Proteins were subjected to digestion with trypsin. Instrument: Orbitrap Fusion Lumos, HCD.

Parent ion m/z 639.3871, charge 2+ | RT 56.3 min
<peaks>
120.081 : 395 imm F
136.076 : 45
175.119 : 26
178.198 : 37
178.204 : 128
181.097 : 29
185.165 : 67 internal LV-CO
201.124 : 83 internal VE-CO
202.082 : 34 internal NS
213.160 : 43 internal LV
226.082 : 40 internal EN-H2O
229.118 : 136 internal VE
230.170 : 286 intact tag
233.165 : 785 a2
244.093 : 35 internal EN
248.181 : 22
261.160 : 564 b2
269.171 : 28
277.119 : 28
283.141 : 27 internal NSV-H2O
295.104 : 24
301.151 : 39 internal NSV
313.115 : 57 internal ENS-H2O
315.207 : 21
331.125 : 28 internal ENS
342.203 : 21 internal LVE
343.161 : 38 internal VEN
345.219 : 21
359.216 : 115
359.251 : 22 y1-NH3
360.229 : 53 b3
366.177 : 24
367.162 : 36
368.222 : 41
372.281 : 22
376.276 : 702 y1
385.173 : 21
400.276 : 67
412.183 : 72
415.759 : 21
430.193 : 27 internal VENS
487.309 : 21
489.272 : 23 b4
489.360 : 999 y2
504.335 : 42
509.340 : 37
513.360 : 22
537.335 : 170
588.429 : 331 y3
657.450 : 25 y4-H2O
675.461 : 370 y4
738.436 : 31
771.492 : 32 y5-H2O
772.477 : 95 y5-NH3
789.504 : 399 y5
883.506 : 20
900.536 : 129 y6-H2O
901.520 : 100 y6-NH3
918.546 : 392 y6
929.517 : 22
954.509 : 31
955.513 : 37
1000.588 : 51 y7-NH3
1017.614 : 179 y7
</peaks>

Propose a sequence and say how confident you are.
FLVENSVLK[+229.1629] - very strong

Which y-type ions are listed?
y1, y2, y3, y4, y5, y6 and y7.